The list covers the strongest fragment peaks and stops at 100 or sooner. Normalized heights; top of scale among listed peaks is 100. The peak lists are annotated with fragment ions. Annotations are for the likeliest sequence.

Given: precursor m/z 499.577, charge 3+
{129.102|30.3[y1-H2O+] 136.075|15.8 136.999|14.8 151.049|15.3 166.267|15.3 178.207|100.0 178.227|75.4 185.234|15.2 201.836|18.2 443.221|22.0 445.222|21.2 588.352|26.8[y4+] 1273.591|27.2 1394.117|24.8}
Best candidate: KTDEFC[Carbamidomethyl]QAK[GG]QK
Conf.: low, 45%
Close rivals: K[GG]TDEFC[Carbamidomethyl]QAKQK - very low, 5%; KTDEFC[Carbamidomethyl]QAKQK[GG] - very low, 5%
Observed mass: 1495.709 Da

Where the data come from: Organism(s): Homo sapiens. Conditions of this sample: strain: HEK293T; material: cells; genotype: mysterin RING finger mutant (H4014N) overexpression; extract: K-ε-GG ubiquitin remnant peptide enrichment. The digest was prepared with trypsin. The peptide ions were fragmented by HCD; the mass spectrometer was Orbitrap Fusion Lumos.